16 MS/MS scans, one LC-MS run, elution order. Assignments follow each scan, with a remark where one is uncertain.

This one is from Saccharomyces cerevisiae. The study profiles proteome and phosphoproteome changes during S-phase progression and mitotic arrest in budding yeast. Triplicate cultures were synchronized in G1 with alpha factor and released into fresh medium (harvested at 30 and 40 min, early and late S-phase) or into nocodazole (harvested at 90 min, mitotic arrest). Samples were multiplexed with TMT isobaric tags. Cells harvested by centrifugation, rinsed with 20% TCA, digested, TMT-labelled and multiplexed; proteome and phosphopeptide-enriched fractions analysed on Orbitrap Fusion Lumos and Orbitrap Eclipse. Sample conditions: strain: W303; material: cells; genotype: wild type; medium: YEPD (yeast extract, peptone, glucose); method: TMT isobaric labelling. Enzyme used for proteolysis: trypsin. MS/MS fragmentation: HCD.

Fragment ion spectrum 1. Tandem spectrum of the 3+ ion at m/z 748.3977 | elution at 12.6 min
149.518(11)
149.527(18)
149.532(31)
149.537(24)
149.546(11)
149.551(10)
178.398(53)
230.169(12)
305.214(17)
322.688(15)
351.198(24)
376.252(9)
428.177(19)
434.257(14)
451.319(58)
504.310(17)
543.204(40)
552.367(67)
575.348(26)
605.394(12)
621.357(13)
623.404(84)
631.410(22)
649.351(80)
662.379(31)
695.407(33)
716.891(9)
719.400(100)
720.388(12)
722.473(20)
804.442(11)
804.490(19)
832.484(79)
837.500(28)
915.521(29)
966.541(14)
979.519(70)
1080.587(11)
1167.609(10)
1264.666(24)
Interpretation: [+304.2071]-AQASGIM[+15.9949]PSNEDVATK[+304.2071] [99%]
Matched peaks:
mz,ion
719.400,b5
623.404,y3
832.484,b6
979.519,b7
552.367,y2
451.319,y1
543.204,internal PSNED
662.379,b4
915.521,b7-CH4SO
837.500,y5
575.348,b3
1264.666,y9
722.473,y4
804.490,a6
428.177,internal PSNE
305.214,cleaved tag
504.310,b2
966.541,y6
605.394,y3-H2O
1080.587,y7
1167.609,y8
376.252,b1

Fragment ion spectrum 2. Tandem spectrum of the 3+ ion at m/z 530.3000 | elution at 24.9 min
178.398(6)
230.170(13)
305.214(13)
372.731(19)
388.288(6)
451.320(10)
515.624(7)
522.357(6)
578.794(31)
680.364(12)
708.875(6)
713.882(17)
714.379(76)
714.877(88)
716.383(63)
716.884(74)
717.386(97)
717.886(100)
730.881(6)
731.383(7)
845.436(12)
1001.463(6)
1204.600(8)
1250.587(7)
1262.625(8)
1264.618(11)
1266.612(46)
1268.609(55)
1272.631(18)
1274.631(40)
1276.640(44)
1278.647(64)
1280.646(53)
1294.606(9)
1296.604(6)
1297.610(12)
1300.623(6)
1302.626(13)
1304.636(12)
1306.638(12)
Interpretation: unidentified

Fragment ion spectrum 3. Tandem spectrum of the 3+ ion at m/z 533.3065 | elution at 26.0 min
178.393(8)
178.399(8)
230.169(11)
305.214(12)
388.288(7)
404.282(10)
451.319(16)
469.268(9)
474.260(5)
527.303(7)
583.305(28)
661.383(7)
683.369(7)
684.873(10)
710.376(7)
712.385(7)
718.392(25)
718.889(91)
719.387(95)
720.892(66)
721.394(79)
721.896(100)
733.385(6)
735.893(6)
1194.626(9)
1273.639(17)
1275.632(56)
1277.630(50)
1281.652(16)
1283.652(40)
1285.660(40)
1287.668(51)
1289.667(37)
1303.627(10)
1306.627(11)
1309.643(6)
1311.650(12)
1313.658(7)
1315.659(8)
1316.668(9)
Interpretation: no reliable match

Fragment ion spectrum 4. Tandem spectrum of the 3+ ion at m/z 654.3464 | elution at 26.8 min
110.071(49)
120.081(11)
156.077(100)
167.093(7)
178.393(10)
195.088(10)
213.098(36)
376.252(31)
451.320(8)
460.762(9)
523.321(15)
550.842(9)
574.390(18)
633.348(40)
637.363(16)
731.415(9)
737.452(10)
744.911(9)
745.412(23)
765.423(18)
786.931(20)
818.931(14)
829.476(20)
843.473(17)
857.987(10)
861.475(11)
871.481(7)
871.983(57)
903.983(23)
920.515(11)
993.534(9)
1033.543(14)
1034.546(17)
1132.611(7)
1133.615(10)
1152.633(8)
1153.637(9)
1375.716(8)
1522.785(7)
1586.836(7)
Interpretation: [+304.2071]-AFNQVEIRPEM[+15.9949]LGH [99%]
Matched peaks:
mz,ion
156.077,y1
110.071,imm. H
213.098,y2
376.252,b1
765.423,b4
1034.546,y9-CH4SO iso1
637.363,b3
523.321,b2
1033.543,y9-CH4SO
120.081,imm. F
195.088,y2-H2O
1133.615,y10-CH4SO iso1
744.911,b10++
993.534,b6
1132.611,y10-CH4SO

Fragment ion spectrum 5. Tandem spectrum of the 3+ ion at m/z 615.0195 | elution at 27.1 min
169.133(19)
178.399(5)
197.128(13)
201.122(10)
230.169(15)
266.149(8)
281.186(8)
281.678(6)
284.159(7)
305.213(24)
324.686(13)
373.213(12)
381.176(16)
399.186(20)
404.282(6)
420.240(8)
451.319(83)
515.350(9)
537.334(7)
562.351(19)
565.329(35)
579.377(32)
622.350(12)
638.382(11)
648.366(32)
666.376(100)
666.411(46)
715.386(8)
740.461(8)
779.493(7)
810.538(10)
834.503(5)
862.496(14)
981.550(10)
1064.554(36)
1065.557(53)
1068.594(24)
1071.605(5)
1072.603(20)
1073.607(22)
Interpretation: [+304.2071]-PYTPVSDLSQK[+304.2071] [99%]
Matched peaks:
mz,ion
666.376,b3
451.319,y1
666.411,y3
1064.554,b7
565.329,b2
648.366,b3-H2O
579.377,y2
305.213,cleaved tag
399.186,internal PVSD
562.351,y2-NH3
169.133,internal PV-CO
862.496,b5
197.128,internal PV
638.382,a3
981.550,y6
201.122,internal LS
266.149,internal PVS-H2O
284.159,internal PVS
537.334,a2
779.493,y4
281.678,y2-NH3++
834.503,a5

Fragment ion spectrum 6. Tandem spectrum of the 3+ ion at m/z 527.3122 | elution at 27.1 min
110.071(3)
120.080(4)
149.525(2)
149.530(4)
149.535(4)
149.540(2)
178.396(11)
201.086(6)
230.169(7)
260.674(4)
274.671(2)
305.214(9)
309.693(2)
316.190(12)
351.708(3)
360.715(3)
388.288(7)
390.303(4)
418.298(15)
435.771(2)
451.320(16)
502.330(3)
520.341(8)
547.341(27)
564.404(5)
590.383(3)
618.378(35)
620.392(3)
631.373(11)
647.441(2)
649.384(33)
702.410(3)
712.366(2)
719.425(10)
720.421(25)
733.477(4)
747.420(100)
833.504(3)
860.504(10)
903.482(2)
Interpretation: [+304.2071]-LEAELAES[-18.0106]K[+304.2071] [90%]
Matched peaks:
mz,ion
747.420,b4
618.378,b3
649.384,y3
547.341,b2
720.421,y4
451.320,y1
418.298,b1
316.190,y3-H2O++
631.373,y3-H2O
860.504,b5
719.425,a4
305.214,cleaved tag
520.341,y2
201.086,internal EA
390.303,a1
260.674,y2++
833.504,y5
590.383,a3
360.715,y4++
702.410,y4-H2O
351.708,y4-H2O++
502.330,y2-H2O

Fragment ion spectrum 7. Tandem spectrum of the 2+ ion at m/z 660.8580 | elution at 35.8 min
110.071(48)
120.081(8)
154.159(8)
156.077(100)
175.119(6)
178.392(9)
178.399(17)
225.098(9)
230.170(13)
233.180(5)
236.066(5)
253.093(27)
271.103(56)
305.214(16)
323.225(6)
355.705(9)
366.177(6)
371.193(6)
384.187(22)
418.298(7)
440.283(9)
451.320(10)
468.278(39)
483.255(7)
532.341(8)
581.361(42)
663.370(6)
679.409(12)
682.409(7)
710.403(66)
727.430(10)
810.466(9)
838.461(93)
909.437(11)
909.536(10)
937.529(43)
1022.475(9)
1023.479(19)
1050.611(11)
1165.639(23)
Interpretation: [+304.2071]-YLEQVLDH [99%]
Matched peaks:
mz,ion
156.077,y1
838.461,b4
710.403,b3
271.103,y2
110.071,imm. H
937.529,b5
581.361,b2
468.278,b1
253.093,y2-H2O
1165.639,b7
384.187,y3
305.214,cleaved tag
1050.611,b6
909.536,a5
810.466,a4
440.283,a1
483.255,y4
682.409,a3
366.177,y3-H2O
371.193,internal LEQ

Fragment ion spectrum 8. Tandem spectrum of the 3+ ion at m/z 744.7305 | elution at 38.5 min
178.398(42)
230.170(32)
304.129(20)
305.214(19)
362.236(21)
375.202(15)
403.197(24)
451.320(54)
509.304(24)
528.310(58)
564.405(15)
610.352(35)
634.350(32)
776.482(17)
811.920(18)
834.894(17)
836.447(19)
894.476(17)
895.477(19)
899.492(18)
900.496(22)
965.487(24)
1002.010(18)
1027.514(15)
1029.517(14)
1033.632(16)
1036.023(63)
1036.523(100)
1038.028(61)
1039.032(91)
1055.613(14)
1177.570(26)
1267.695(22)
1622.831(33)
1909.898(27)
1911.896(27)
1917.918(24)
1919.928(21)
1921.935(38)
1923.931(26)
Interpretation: no peptide assigned

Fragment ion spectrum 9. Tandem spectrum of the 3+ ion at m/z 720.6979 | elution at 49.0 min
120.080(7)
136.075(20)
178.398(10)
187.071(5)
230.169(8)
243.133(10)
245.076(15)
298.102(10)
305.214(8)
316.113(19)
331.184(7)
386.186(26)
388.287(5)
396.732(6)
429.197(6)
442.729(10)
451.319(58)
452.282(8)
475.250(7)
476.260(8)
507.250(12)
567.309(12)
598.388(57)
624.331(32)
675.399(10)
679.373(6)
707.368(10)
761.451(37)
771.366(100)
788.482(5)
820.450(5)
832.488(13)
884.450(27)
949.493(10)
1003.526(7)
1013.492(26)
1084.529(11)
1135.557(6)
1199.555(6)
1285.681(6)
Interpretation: [+304.2071]-FDGM[+15.9949]LEADEAYFK[+304.2071] [99%]
Matched peaks:
mz,ion
771.366,b4
451.319,y1
598.388,y2
761.451,y3
624.331,b3
884.450,b5
1013.492,b6
136.075,imm. Y
316.113,internal EAD
245.076,internal DE
832.488,y4
567.309,b2
1084.529,b7
243.133,internal LE
949.493,b6-CH4SO
298.102,internal EAD-H2O
707.368,b4-CH4SO
305.214,cleaved tag
452.282,b1
120.080,imm. F
1135.557,b8-CH4SO
429.197,internal LEAD
1199.555,b8
820.450,b5-CH4SO
187.071,internal AD

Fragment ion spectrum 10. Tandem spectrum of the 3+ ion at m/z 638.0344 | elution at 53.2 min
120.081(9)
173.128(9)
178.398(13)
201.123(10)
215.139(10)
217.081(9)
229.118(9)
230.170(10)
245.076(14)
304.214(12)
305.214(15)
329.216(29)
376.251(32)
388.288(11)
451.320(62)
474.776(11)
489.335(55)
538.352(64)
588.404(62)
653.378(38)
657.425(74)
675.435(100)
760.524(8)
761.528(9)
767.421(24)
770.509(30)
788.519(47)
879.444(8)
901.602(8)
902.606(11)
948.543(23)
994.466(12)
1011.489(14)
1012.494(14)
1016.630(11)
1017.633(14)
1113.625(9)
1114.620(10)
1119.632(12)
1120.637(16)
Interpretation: [+304.2071]-ALVSLLDENDSK[+304.2071] [99%]
Matched peaks:
mz,ion
675.435,b4
657.425,b4-H2O
538.352,y2
588.404,b3
451.320,y1
489.335,b2
788.519,b5
653.378,y3
376.251,b1
770.509,b5-H2O
767.421,y4
305.214,cleaved tag
245.076,internal DE
1012.494,y6 iso1
1017.633,b7 iso1
1011.489,y6
994.466,y6-NH3
1016.630,b7
201.123,internal SL
217.081,internal DE-CO
229.118,internal LD
173.128,internal SL-CO
901.602,b6
760.524,a5
879.444,y5-NH3

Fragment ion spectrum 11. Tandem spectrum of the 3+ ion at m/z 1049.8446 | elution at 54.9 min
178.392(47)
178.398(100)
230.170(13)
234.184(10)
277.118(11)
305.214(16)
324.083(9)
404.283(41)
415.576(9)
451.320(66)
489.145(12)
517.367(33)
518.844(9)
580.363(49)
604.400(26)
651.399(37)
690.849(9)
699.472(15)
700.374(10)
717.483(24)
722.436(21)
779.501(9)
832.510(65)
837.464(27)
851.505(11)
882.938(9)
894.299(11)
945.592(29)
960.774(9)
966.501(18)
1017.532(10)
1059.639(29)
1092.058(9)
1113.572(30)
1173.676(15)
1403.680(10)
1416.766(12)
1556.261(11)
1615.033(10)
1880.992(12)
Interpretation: [+304.2071]-VISLDLNNNEEDDEEFEDAAEK[+304.2071] selected as M+1 [99%]
Matched peaks:
mz,ion
451.320,y1
832.510,b5
580.363,y2
404.283,b1
651.399,y3
517.367,b2
1113.572,y7
1059.639,b7
945.592,b6
837.464,y5
604.400,b3
717.483,b4
722.436,y4
966.501,y6
305.214,cleaved tag
1173.676,b8
699.472,b4-H2O
1416.766,b10
489.145,internal EEDD
277.118,internal EF

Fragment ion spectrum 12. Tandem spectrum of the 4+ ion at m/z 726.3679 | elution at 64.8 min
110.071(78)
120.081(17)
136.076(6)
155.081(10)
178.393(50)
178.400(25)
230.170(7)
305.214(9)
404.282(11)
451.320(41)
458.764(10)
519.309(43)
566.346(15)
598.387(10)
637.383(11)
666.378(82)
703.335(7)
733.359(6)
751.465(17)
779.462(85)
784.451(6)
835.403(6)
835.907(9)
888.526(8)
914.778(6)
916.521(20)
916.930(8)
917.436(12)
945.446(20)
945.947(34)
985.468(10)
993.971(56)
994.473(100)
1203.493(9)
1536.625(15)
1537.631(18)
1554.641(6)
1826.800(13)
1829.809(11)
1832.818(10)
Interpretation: [+304.2071]-VDFIHPGYGFLSENSEFADK[+304.2071] with a sodium ion in place of a proton (+21.982 Da) (unlocalised) [90%]
Matched peaks:
mz,ion
994.473,y15++ iso1
779.462,b4
666.378,b3
110.071,imm. H
993.971,y15++
519.309,b2
451.320,y1
945.947,y14++ iso1
945.446,y14++
916.521,b5
751.465,a4
120.081,imm. F
566.346,y2
917.436,y13++ iso1
637.383,y3
404.282,b1
458.764,b5++
155.081,internal PG
835.907,y12++ iso1
305.214,cleaved tag
916.930,y13++
888.526,a5
784.451,y4
835.403,y12++
733.359,y10++
136.076,imm. Y

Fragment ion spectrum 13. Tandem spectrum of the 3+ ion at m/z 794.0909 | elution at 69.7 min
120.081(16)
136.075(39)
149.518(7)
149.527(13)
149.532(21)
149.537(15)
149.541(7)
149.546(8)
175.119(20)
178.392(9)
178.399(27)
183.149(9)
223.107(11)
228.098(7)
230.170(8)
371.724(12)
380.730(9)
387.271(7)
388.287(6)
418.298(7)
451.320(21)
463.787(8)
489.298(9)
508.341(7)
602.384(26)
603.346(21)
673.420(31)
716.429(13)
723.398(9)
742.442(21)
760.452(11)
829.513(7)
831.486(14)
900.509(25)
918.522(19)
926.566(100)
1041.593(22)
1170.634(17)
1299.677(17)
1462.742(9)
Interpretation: [+304.2071]-PSLASASYEEDPLISELVR [99%]
Matched peaks:
mz,ion
926.566,y8
136.075,imm. Y
673.420,b4
602.384,b3
900.509,b7-H2O
1041.593,y9
742.442,b5-H2O
603.346,y5
175.119,y1
918.522,b7
1170.634,y10
1299.677,y11
831.486,b6
716.429,y6
760.452,b5
489.298,b2
1462.742,y12
463.787,y8++
387.271,y3
829.513,y7

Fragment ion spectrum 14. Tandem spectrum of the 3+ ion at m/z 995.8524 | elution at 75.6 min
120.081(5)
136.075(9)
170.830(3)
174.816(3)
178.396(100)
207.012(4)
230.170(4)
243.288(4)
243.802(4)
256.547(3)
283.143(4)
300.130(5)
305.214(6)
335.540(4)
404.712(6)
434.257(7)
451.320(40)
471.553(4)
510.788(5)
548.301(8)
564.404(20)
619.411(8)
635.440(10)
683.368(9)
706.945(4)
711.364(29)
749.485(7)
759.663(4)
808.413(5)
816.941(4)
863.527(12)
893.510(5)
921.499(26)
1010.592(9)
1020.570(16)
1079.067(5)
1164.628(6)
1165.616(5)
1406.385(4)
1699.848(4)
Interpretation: [+304.2071]-ENYPIVGSASN[+0.9840]FDLYFNNAIK[+304.2071] [90%]
Matched peaks:
mz,ion
451.320,y1
711.364,b3
921.499,b5
564.404,y2
1020.570,b6
863.527,y5
635.440,y3
136.075,imm. Y
1010.592,y6
683.368,a3
548.301,b2
434.257,b1
749.485,y4
305.214,cleaved tag
1164.628,b8
808.413,b4
893.510,a5
120.081,imm. F
300.130,internal NNA

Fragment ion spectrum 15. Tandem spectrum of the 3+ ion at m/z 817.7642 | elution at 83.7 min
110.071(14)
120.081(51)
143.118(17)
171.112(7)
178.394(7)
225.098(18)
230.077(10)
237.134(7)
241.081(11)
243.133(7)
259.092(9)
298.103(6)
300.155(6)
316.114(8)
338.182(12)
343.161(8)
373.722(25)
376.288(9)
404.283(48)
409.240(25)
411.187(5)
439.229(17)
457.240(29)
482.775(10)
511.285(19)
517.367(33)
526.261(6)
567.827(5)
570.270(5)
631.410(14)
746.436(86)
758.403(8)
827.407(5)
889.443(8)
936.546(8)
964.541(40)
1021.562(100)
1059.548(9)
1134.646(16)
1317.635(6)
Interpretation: [+304.2071]-VINDAFGIEEGLMTTVHSLT [99%]
Matched peaks:
mz,ion
1021.562,b7
746.436,b4
120.081,imm. F
404.283,b1
964.541,b6
517.367,b2
457.240,y4
225.098,internal HS
439.229,y4-H2O
143.118,internal GI-CO
1134.646,b8
631.410,b3
110.071,imm. H
338.182,internal TVH
241.081,internal EE-H2O
230.077,internal ND
259.092,internal EE
376.288,a1
1059.548,y10
889.443,y8
936.546,a6
343.161,internal IND
758.403,y7
316.114,internal EEG
171.112,internal GI
237.134,internal VH
243.133,internal IE
1317.635,y12
298.103,internal EEG-H2O
300.155,internal GIE

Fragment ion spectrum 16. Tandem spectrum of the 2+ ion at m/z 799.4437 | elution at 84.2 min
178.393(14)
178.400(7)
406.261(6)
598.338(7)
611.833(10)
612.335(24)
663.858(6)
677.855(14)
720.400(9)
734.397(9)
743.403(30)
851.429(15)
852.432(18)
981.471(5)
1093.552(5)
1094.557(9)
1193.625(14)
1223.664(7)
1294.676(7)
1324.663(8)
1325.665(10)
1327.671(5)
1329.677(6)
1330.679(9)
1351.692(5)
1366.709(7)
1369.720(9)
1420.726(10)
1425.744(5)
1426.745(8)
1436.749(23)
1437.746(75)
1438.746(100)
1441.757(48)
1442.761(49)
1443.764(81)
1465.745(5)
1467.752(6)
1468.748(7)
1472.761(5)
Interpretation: [+304.2071]-TVIENPLEMLL with a sodium ion in place of a proton (+21.982 Da) (unlocalised) [40%]
Matched peaks:
mz,ion
851.429,y7
406.261,b1
1093.552,y9